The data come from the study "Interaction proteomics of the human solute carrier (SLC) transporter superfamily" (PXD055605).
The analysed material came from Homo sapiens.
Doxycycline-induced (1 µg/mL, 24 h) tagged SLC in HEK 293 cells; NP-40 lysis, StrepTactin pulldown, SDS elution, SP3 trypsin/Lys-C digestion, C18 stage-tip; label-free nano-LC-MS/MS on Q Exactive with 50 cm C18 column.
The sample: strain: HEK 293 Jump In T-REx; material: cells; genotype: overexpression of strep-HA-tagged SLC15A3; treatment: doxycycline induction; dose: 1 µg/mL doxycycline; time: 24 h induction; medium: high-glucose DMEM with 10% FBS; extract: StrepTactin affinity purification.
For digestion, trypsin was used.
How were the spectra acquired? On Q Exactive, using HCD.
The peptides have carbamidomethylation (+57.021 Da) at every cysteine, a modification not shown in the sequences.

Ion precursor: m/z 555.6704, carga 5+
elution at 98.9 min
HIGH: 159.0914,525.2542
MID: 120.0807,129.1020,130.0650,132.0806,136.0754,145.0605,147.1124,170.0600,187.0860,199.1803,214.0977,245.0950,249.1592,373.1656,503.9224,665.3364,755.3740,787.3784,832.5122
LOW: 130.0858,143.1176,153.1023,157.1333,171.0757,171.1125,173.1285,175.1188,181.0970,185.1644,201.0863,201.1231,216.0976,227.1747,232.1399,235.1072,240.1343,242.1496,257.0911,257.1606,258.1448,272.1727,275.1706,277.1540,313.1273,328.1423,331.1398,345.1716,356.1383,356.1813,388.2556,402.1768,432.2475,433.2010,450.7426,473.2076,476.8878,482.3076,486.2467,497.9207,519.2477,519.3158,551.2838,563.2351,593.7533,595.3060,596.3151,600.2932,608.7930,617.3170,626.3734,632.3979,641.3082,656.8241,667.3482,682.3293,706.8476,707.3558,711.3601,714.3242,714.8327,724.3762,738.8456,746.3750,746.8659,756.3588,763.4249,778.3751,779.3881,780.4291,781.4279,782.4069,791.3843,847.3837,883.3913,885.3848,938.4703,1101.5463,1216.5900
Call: WWIVGSAWSGAPM[Oxidation]IDNSHHTHLQK
Estimated confidence: 0.99
Modified residues: oxidation on M13
Chemical formula: C126H180N36O34S
Theoretical neutral mass: 2773.3183 Da
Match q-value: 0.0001
Source protein: Nucleolar MIF4G domain-containing protein 1 (NOM1, Q5C9Z4)
Residues: 609-632
Peaks accounted for: {"159.09": "immonium W", "525.25": "y(13)+++", "787.38": "y(13)++", "373.17": "b(2)", "665.34": "y(11)++", "147.11": "y(1)", "129.10": "y(1)-H2O", "345.17": "a(2)", "763.42": "y(6)", "608.79": "y(10)++", "738.85": "y(12)++", "258.14": "y(2)-NH3", "486.25": "b(3)", "130.09": "y(1)-NH3", "216.10": "internal GSA", "473.21": "internal PM[Oxidation]ID", "551.28": "y(9)++", "388.26": "y(3)", "257.16": "y(2)-H2O", "275.17": "y(2)", "450.74": "y(7)++", "778.38": "y(13)-H2O++", "782.41": "b(7)-H2O", "711.36": "b(6)-H2O", "402.18": "internal GSAW", "1101.55": "y(9)", "1216.59": "y(10)", "331.14": "internal WSG", "313.13": "internal WSG-H2O", "656.82": "y(11)-NH3++"}